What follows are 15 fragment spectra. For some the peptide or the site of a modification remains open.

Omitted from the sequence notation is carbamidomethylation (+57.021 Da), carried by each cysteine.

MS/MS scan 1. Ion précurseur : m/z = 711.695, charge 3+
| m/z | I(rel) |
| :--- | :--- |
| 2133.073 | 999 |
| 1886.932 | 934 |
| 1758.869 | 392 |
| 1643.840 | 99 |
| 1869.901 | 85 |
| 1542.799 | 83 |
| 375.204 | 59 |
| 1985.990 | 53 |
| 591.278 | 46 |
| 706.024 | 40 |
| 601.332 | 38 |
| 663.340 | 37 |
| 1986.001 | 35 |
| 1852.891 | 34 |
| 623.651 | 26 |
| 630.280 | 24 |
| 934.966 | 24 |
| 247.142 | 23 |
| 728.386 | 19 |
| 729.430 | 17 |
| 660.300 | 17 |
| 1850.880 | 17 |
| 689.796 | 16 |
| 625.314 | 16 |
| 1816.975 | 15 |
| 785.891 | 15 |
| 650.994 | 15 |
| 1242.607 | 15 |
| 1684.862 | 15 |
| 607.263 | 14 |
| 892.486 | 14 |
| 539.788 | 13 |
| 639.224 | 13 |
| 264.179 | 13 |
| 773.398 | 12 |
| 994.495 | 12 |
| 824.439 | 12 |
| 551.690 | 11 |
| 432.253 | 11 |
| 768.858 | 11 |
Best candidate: FVQDTSK[+86.0368]YWYKPEISR (prob. 90%)
Modified residues: hydroxyisobutyrylation on K7 | Protein's organism: Mus musculus | Precursor neutral mass: 2132.063 Da
Labelled peaks: 2133.07 (parent), 1886.93 (y14), 1643.84 (y12), 1869.90 (y14-17), 1542.80 (y11), 375.20 (b3), 591.28 (b5), 706.02 (parent-17^3), 601.33 (y5), 1986.00 (y15), 934.97 (y14-18^2), 247.14 (b2), 728.39 (y10^2), 729.43 (y6), 660.30 (b6-18), 892.49 (y7), 539.79 (y8^2)

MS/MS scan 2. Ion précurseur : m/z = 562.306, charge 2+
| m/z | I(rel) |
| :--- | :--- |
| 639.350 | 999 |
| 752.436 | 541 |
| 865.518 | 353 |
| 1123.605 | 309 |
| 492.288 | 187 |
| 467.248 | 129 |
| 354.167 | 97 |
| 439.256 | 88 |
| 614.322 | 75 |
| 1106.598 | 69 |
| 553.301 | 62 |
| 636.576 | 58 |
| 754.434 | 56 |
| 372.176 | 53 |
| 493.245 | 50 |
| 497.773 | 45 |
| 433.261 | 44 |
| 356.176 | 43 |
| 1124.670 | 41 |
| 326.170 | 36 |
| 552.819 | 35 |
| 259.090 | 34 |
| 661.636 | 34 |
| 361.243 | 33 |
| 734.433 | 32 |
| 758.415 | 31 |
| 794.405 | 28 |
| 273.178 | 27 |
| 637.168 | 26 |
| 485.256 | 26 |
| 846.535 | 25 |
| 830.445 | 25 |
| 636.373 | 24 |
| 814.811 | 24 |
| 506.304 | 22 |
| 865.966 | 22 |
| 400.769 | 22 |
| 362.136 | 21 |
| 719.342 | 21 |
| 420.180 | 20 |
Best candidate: EELLFMK[+86.0368]K (prob. 80%); else EELLFMKK[+86.0368] (prob. 10%)
These differ only in where the modification sits.
Protein's organism: Mus musculus | Precursor neutral mass: 1122.597 Da
Labelled peaks for the first candidate: 639.35 (y4), 752.44 (y5), 865.52 (y6), 1123.61 (parent), 492.29 (y3), 467.25 (b4-18), 354.17 (b3-18), 614.32 (b5-18), 553.30 (parent-18^2), 372.18 (b3), 493.25 (int. FMK[+86.0368]), 433.26 (y6^2), 259.09 (b2), 361.24 (y2), 485.26 (b4)

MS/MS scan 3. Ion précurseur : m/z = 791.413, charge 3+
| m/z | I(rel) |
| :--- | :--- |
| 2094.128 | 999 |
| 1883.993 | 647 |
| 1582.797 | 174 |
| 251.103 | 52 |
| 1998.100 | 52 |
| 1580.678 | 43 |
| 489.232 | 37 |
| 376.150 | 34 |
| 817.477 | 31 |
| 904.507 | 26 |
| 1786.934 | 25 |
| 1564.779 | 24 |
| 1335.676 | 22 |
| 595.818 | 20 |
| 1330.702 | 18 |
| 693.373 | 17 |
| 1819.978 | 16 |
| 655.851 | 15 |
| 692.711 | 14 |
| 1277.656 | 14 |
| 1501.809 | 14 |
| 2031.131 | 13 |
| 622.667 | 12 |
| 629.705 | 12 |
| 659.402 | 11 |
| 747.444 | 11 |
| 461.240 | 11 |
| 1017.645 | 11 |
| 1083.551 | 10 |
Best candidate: DYPLPDVAHVTM[+15.9949]LSASQK[+72.0211]ALK (prob. 35%)
Precursor neutral mass: 2371.217 Da
Labelled peaks: 2094.13 (y19), 1883.99 (y17), 251.10 (a2), 489.23 (b4), 376.15 (b3), 817.48 (y7), 904.51 (y8), 1786.93 (y16), 1819.98 (y17-64), 1501.81 (y13), 659.40 (y5), 461.24 (a4)

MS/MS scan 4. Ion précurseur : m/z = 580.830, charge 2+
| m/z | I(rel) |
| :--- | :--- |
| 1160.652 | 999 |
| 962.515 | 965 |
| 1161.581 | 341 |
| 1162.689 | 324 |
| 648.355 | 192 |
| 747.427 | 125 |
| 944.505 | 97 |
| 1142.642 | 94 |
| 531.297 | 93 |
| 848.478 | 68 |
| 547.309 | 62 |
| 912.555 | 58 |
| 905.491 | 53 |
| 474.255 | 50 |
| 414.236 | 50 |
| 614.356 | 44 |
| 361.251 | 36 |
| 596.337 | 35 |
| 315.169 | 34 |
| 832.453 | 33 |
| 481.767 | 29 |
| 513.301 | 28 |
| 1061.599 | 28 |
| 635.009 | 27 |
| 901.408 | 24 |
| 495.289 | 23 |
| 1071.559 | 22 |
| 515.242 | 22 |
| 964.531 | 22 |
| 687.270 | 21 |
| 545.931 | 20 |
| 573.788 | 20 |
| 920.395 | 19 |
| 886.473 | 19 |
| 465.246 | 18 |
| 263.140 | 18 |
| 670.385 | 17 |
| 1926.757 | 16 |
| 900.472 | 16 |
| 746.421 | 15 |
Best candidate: VVGGTVTGEK[+86.0368]K (prob. 85%); else VVGGTVTGEKK[+86.0368] (prob. 5%)
These differ only in where the modification sits.
Modified residues: hydroxyisobutyrylation on K10 | Protein's organism: Mus musculus | Precursor neutral mass: 1159.645 Da
Labelled peaks for the first candidate: 1160.65 (parent), 962.52 (y9), 648.36 (y5), 747.43 (y6), 944.51 (y9-18), 531.30 (y10^2), 848.48 (y7), 547.31 (y4), 905.49 (y8), 414.24 (b5), 614.36 (b7), 361.25 (y2), 596.34 (b7-18), 315.17 (int. VGGT), 481.77 (y9^2), 513.30 (b6), 1061.60 (y10), 495.29 (b6-18)

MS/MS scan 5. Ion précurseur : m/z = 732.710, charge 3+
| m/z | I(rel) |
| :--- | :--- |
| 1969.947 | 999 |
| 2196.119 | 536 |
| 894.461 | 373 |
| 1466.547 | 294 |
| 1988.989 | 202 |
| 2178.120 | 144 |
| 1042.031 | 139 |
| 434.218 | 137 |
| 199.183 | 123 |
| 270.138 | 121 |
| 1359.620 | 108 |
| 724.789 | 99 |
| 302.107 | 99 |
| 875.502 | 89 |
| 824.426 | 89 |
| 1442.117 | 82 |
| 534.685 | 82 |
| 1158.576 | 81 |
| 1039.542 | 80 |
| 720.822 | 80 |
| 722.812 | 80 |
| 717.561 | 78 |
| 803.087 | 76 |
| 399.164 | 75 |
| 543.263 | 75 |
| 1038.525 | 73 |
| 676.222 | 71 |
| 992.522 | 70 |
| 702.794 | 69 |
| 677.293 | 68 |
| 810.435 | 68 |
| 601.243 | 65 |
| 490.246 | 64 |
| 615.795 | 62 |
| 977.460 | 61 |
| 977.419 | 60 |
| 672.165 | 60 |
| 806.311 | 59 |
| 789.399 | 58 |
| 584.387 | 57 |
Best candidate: IIIDKEYYYTKEEQFK[+86.0368] (prob. 20%); else IIIDKEYYYTK[+86.0368]EEQFK (prob. 15%)
These differ only in where the modification sits.
Precursor neutral mass: 2195.108 Da
Labelled peaks for the first candidate: 1969.95 (y14), 2196.12 (parent), 894.46 (y6), 1042.03 (y15^2), 199.18 (a2), 875.50 (b7), 1158.58 (y8)

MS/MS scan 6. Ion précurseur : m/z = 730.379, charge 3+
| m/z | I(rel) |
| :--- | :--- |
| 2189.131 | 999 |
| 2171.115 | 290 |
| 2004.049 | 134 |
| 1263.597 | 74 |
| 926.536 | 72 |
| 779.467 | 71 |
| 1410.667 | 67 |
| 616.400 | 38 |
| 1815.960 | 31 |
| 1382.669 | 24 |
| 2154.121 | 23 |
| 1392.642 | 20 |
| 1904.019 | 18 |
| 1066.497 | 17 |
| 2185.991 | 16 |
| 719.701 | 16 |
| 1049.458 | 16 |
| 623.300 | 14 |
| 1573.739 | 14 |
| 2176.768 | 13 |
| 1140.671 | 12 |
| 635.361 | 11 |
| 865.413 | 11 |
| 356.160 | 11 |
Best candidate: GQTSPHTPNEK[+86.0368]FYGVTVLK (prob. 40%)
Precursor neutral mass: 2188.115 Da
Labelled peaks: 2189.13 (parent), 2004.05 (y17), 1263.60 (b11), 926.54 (y8), 779.47 (y7), 1410.67 (b12), 616.40 (y6), 1815.96 (y15), 1382.67 (a12), 1392.64 (b12-18), 1049.46 (b10), 623.30 (b11-18^2), 1573.74 (b13), 1140.67 (y9), 635.36 (y10^2), 865.41 (b15^2), 356.16 (b4-18)

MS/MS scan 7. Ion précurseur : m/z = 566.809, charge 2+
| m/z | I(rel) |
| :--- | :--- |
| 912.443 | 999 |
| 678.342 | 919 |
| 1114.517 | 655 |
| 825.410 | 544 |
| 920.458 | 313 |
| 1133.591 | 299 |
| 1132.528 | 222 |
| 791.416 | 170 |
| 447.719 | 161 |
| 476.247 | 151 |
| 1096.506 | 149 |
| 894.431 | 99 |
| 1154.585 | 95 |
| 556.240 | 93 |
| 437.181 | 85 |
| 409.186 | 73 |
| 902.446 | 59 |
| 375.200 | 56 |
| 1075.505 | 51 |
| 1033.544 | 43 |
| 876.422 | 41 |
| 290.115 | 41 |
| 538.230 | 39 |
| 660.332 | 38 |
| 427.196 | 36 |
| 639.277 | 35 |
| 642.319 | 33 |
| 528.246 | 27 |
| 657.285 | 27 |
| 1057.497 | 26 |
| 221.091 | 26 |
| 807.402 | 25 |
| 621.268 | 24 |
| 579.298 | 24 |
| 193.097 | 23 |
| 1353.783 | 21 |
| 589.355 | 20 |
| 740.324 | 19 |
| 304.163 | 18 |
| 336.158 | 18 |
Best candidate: VLEDSDLK[+86.0368]K (prob. 35%); else VLEDSDLKK[+86.0368] (prob. 5%)
These differ only in where the modification sits.
Precursor neutral mass: 1131.603 Da
Labelled peaks for the first candidate: 920.46 (y7), 791.42 (y6), 902.45 (y7-18), 1033.54 (y8), 589.36 (y4)

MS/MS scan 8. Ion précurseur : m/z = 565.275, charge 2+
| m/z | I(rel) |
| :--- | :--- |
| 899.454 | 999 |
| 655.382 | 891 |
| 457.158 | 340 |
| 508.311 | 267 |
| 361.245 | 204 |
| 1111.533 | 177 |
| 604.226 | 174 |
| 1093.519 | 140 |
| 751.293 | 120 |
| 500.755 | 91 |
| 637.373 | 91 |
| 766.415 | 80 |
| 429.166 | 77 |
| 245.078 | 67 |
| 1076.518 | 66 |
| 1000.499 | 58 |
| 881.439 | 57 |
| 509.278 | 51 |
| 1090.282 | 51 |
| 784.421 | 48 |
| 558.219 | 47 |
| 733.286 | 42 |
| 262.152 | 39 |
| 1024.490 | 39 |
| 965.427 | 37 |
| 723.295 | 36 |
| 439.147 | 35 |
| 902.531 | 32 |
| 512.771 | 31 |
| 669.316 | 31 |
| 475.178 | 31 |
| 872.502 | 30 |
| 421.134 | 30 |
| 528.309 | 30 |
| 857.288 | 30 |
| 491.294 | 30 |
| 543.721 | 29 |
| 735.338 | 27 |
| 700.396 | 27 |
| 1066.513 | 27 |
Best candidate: ETDEFFK[+86.0368]K (prob. 85%)
Modified residues: hydroxyisobutyrylation on K7 | Protein's organism: Mus musculus | Precursor neutral mass: 1128.535 Da
Labelled peaks: 899.45 (y6), 655.38 (y4), 457.16 (b4-18), 508.31 (y3), 361.25 (y2), 604.23 (b5-18), 751.29 (b6-18), 500.76 (y7^2), 637.37 (y4-18), 766.42 (y5-18), 245.08 (int. DE), 1000.50 (y7), 881.44 (y6-18), 509.28 (int. FFK[+86.0368]), 784.42 (y5), 965.43 (b7-18), 491.29 (y3-17)

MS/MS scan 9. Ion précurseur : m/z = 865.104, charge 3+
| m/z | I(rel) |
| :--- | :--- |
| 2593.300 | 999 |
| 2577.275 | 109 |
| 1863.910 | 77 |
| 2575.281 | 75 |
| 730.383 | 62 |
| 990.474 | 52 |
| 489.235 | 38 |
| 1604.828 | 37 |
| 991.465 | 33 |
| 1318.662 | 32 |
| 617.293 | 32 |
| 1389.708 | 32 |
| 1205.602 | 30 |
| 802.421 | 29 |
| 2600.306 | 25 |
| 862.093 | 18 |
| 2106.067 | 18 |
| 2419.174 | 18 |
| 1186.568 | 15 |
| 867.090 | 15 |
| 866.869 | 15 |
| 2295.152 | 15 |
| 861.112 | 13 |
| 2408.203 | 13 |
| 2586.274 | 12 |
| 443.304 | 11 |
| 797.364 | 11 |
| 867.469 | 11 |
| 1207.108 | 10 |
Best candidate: LADGPDEVHLSAIAK[+86.0368]MELQDQAR (prob. 40%)
Precursor neutral mass: 2592.290 Da
Labelled peaks: 2593.30 (parent), 1863.91 (b17), 730.38 (y6), 990.47 (y8), 489.24 (y4), 1318.66 (b13), 617.29 (y5), 1389.71 (b14), 1205.60 (b12), 802.42 (b15^2), 2419.17 (b22), 1186.57 (y9-18), 797.36 (b8)

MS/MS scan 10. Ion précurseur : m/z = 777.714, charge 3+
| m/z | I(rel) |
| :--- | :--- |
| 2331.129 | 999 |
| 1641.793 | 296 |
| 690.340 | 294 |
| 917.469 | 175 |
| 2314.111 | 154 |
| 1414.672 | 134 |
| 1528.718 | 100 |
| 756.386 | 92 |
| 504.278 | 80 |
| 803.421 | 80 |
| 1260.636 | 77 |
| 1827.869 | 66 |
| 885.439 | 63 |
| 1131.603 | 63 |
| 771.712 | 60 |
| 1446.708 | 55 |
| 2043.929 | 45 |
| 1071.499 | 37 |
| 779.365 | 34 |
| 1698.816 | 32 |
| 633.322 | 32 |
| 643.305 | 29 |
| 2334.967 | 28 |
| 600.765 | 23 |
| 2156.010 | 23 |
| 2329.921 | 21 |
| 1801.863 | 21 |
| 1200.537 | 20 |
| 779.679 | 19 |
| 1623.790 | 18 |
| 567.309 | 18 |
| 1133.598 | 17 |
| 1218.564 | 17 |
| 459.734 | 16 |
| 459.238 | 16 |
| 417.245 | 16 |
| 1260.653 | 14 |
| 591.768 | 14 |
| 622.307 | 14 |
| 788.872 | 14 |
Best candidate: RLDEELEDAEK[+86.0368]NLGESEIR (prob. 90%)
Modified residues: hydroxyisobutyrylation on K11 | Protein's organism: Mus musculus | Precursor neutral mass: 2330.120 Da
Labelled peaks: 2331.13 (parent), 1641.79 (b13), 690.34 (y6), 917.47 (y8), 1414.67 (b11), 1528.72 (b12), 756.39 (b6), 504.28 (y4), 803.42 (y7), 1260.64 (y10), 1827.87 (b15), 885.44 (b7), 1131.60 (y9), 771.71 (parent-18^3), 1446.71 (y12), 2043.93 (b17), 1071.50 (b9), 779.37 (y13-18^2), 1698.82 (b14), 633.32 (y5), 643.31 (b5), 600.77 (b10^2), 1200.54 (b10), 1623.79 (b13-18), 459.24 (y8^2), 417.25 (y3), 591.77 (b10-18^2), 622.31 (y10-17^2)

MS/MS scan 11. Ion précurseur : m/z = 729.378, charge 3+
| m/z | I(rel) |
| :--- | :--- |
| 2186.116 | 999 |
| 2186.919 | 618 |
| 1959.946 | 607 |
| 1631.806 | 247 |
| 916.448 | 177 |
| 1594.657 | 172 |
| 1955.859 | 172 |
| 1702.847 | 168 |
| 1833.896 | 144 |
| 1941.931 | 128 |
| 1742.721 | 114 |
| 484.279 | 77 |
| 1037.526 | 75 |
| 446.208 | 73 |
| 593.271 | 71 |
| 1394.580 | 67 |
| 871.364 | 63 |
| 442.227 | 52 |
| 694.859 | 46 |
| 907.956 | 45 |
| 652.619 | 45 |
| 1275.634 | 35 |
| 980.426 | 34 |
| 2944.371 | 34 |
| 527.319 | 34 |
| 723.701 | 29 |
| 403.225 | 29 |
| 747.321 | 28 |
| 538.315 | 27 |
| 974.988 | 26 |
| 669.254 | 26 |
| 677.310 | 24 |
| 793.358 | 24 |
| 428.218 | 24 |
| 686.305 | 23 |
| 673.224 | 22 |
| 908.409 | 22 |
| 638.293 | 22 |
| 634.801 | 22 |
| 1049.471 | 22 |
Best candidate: ILQEAGADISK[+86.0368]TVM[+15.9949]SHLDR (prob. 35%)
Precursor neutral mass: 2185.112 Da
Labelled peaks: 2186.12 (parent), 1959.95 (y17), 1631.81 (y14), 916.45 (y16^2), 1702.85 (y15), 1941.93 (y17-18), 484.28 (b4), 442.23 (int. LQEA), 694.86 (y11^2), 1275.63 (y10), 723.70 (parent-17^3), 403.23 (y3)

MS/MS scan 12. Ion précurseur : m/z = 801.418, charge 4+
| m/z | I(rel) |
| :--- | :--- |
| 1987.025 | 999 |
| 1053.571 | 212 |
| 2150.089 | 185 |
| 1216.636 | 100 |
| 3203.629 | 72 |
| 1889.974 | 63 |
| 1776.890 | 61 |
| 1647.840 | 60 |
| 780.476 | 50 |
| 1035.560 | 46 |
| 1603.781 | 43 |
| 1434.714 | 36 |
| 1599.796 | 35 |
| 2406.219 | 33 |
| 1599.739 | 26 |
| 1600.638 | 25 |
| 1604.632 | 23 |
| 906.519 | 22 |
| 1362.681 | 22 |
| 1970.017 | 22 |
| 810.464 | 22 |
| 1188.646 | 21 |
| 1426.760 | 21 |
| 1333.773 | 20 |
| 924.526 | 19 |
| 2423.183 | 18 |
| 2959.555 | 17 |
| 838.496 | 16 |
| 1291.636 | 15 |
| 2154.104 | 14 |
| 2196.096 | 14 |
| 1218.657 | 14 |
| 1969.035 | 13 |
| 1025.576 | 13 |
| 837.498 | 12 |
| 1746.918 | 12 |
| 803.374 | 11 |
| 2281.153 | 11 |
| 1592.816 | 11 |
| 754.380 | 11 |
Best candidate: GWVKPVIGSEYPLEK[+86.0368]AAQAHEDIIHGSGK (prob. 40%)
Precursor neutral mass: 3201.643 Da
Labelled peaks: 1987.03 (y18), 1053.57 (b10), 2150.09 (y19), 1216.64 (b11), 1889.97 (y17), 1776.89 (y16), 1647.84 (y15), 780.48 (b7), 1035.56 (b10-18), 906.52 (b9-18), 1362.68 (y13), 1188.65 (a11), 1426.76 (b13), 924.53 (b9), 2423.18 (y22), 2959.56 (y27), 1291.64 (y12), 1025.58 (a10), 837.50 (b8)

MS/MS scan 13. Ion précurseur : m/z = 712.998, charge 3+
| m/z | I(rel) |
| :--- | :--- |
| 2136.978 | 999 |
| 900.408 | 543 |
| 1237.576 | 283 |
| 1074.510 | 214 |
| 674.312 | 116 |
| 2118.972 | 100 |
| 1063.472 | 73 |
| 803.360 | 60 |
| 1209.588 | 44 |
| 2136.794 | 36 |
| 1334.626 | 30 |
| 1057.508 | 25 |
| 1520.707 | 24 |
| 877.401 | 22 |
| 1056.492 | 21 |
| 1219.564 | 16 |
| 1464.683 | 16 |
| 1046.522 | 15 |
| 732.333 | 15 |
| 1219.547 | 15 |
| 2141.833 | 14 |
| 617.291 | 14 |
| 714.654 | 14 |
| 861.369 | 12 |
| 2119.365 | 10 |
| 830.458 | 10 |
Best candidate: EDITHTYK[+86.0368]YPEGSPEER (prob. 35%)
Precursor neutral mass: 2135.972 Da
Labelled peaks: 2136.98 (parent), 900.41 (y8), 1237.58 (b9), 1074.51 (b8), 674.31 (y6), 1063.47 (y9), 803.36 (y7), 1209.59 (a9), 1334.63 (b10), 1520.71 (b12), 1056.49 (b8-18), 1219.56 (b9-18), 1046.52 (a8), 732.33 (b11^2), 617.29 (y5)

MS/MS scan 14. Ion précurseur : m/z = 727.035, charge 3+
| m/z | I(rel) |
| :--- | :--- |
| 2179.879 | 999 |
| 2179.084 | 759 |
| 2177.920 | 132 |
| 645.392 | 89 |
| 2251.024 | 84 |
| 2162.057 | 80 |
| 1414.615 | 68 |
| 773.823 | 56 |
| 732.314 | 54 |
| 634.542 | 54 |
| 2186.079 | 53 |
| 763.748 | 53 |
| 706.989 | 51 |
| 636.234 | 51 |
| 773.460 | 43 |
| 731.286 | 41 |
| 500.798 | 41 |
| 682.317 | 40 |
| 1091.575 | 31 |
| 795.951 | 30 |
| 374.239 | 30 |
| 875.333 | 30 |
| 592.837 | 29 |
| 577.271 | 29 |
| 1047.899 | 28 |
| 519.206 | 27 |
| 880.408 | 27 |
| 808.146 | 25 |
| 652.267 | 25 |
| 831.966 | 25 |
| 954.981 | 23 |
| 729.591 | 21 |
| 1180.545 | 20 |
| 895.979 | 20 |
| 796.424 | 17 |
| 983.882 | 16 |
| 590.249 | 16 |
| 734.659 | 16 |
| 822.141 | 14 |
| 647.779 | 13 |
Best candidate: TATDEAYKDPSNLQGK[+86.0368]VQK (prob. 35%)
Precursor neutral mass: 2178.083 Da
Labelled peaks: 2179.08 (parent), 645.39 (y5), 773.46 (y6), 500.80 (y8^2), 374.24 (y3), 592.84 (y10^2), 880.41 (b8), 895.98 (y15^2)

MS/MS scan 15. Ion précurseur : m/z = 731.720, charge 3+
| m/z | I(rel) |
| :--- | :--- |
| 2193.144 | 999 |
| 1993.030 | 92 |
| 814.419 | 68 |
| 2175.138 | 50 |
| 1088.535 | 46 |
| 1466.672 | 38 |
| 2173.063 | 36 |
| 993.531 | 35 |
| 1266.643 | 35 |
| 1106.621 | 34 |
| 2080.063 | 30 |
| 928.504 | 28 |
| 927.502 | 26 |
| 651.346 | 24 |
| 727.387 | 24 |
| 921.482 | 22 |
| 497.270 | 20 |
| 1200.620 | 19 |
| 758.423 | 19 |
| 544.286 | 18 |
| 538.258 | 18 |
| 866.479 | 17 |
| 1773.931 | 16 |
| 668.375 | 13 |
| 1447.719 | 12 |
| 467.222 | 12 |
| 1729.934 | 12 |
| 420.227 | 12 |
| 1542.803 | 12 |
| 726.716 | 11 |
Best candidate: LSHEALK[+86.0368]QICLSGLHSWK (prob. 90%)
Modified residues: hydroxyisobutyrylation on K7 | Protein's organism: Mus musculus | Precursor neutral mass: 2192.138 Da
Labelled peaks: 2193.14 (parent), 1993.03 (y16), 814.42 (y7), 993.53 (b8), 1266.64 (b10), 1106.62 (b9), 2080.06 (y17), 928.50 (y8 M+1), 927.50 (y8), 651.35 (b6), 727.39 (y6), 497.27 (b8^2), 1200.62 (y10), 538.26 (b5), 1773.93 (b15), 467.22 (b4), 420.23 (y3), 1542.80 (y12)

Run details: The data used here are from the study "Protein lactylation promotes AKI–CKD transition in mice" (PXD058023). Biological source: Mus musculus. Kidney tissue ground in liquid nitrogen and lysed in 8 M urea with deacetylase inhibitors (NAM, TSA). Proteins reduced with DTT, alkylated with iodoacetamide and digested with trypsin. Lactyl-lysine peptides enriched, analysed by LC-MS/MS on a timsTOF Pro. enzyme=trypsin. Mass spectrometer: timsTOF Pro. Multiply charged fragments may be listed at their singly charged m/z, since the data were charge-deconvoluted.